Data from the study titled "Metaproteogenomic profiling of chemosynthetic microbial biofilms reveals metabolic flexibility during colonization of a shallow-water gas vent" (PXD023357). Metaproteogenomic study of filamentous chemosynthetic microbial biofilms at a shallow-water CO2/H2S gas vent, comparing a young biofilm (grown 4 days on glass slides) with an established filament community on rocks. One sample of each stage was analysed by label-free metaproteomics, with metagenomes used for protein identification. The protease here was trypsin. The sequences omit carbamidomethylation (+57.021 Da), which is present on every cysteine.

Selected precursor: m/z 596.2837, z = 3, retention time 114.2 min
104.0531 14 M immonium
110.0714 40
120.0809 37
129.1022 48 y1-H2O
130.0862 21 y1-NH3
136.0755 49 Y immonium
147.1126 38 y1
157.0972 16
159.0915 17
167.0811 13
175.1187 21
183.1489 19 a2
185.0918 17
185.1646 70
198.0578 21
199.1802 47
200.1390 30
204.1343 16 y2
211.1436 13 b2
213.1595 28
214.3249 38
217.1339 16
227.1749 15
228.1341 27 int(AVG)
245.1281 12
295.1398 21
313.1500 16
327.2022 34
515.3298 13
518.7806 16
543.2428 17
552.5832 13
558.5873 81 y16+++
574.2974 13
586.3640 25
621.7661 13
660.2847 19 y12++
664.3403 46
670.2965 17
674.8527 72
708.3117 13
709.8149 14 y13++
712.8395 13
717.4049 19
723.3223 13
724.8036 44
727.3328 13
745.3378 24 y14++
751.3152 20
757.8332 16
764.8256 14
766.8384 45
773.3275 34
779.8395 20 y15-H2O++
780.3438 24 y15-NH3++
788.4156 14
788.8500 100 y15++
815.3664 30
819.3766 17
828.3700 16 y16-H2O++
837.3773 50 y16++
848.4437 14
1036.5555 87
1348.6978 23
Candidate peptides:
  IPSAVGYQPTLASEMGK plus a calcium ion in place of two protons (+37.947 Da), site not determined: 90%
Neutral mass: 1785.829 Da